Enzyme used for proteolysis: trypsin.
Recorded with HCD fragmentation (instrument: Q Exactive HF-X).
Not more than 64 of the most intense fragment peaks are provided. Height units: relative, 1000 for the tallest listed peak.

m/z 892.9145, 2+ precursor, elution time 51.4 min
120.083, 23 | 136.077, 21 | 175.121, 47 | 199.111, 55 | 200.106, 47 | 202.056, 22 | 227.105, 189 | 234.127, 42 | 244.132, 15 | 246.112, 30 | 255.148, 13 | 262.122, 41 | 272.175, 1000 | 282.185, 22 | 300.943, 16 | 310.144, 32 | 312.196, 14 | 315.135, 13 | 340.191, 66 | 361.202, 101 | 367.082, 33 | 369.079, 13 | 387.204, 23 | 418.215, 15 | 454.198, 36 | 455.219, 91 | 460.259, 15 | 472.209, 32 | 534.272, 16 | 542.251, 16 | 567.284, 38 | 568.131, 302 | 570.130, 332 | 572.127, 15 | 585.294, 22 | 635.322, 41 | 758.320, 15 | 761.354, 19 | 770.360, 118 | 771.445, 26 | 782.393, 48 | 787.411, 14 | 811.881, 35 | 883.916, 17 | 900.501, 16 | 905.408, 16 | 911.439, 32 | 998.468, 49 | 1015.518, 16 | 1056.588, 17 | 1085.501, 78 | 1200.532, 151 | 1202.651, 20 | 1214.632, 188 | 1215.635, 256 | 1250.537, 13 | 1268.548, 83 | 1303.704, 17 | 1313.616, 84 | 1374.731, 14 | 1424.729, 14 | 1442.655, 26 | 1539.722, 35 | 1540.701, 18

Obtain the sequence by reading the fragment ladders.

The precursor, m/z 892.9145 with charge state 2+, has neutral mass 1783.814 Da.

The y-ion series, read from the C-terminus, with a start of 19.018 (water plus a proton):
y1 175.121: +156.103 = R
y2 272.175: +97.054 = P
y3 387.204: +115.029 = D
y4 534.272: +147.068 = F
y5 635.322: +101.050 = T
y6 782.393: +147.071 = F
y7 911.439: +129.046 = E
y8 998.468: +87.029 = S
y9 1085.501: +87.033 = S
y10 1200.532: +115.031 = D
y11 1313.616: +113.084 = L/I
y12 1442.655: +129.039 = E
y13 1539.722: +97.067 = P
MH+ minus the last y ion: 245.10 = a gap (could be M + N, in either order)

b-ion ladder, read starting at the N-terminus, from a single proton (1.007):
b 246.112: +245.105 = a gap (residues unknown)
b 472.209: +226.097 = a gap (could be E + P, in either order)
b 585.294: +113.085 = L/I

Reading, N- to C-terminus: (245.105 Da)PELDSSEFTFDPR (unresolved stretches are given as masses). Read L as L or I.

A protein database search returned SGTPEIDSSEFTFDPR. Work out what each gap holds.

245.105 Da is SGT, whose residues add up to 245.101.
Whole peptide: calculated 1783.790 Da, measured 1783.814.

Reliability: 99%
Peak assignments:
mz,ion
120.083,imm. F
175.121,y(1)
199.111,int. TP
227.105,int. PE
246.112,b(3)
255.148,y(2)-NH3
272.175,y(2)
340.191,int. PEI
387.204,y(3)
454.198,b(5)-H2O
455.219,int. PEID
472.209,b(5)
534.272,y(4)
542.251,int. PEIDS
567.284,b(6)-H2O
585.294,b(6)
635.322,y(5)
761.354,y(13)-H2O^2
770.360,y(13)^2
782.393,y(6)
811.881,y(14)-H2O^2
911.439,y(7)
998.468,y(8)
1085.501,y(9)
1200.532,y(10)
1313.616,y(11)
1442.655,y(12)
1539.722,y(13)